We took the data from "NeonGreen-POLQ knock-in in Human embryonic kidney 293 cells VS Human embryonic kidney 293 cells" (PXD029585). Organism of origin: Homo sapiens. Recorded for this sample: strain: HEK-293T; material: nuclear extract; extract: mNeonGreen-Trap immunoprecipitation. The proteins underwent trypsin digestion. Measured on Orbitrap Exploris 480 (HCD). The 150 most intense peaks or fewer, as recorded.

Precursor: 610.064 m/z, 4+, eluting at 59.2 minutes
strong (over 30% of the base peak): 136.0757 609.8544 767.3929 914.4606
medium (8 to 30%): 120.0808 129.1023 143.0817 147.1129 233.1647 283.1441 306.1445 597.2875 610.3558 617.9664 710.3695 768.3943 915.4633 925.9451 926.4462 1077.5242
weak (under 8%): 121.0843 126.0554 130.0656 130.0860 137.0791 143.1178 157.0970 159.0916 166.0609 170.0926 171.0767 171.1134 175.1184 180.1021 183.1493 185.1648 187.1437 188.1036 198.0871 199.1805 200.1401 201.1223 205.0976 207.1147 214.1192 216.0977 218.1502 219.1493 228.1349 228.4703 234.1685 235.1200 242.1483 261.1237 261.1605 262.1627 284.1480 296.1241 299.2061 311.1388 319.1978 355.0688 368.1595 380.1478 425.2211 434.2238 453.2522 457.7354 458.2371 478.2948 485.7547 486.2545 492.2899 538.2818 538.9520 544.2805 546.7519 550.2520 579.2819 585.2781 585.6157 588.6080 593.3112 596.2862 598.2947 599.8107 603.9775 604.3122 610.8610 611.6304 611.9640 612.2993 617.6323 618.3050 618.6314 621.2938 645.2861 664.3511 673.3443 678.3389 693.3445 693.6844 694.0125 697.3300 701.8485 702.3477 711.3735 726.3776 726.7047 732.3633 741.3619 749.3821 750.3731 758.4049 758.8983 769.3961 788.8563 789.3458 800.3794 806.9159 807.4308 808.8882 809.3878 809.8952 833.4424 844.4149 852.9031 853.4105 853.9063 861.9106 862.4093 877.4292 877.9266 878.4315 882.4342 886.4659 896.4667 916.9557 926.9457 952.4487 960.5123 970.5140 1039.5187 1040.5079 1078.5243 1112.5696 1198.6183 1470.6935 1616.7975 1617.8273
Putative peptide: IFVGGIPHNCGETELREYFKK - 0.90
Elemental formula: C111H169N29O31S | Theoretical neutral mass: 2436.2260 Da | Intensity explained: 37% | From protein: DAZ-associated protein 1 (DAZAP1, Q96EP5) | Protein positions: 115-135 | Observed mass: 2436.227 Da
Assigned peaks:
immonium F	120.0808
immonium F iso1	121.0843
y1-H2O	129.1023
y1-NH3	130.0860
immonium Y	136.0757
immonium Y iso1	137.0791
y1	147.1129
int. VGG	214.1192
int. GGI	228.1349
a2	233.1647
a2 iso1	234.1685
b2	261.1605
b2 iso1	262.1627
y7++	492.2899
y14+++	585.2781
y14+++ iso1	585.6157
int. REYF	596.2862
y15+++	617.6323
y15+++ iso1	617.9664
y15+++ iso2	618.3050
y18+++	693.3445
y18+++ iso1	693.6844
y18+++ iso2	694.0125
y19+++	726.3776
y13-NH3++	800.3794
y13++	808.8882
y13++ iso1	809.3878
y13++ iso2	809.8952
y14++	877.4292
y14++ iso1	877.9266
y14++ iso2	878.4315
y15-H2O++	916.9557
y15++	925.9451
y15++ iso1	926.4462
y15++ iso2	926.9457
y18++	1039.5187
b11-H2O	1077.5242
b11-H2O iso1	1078.5243
y13	1616.7975
Likely also present: AAYFGIYDTAK (2+, m/z 610.30): b2 143.0817, y2 218.1502, b3 306.1445, y3 319.1978, y4 434.2238, y5 597.2875, y6 710.3695, y7 767.3929, y8 914.4606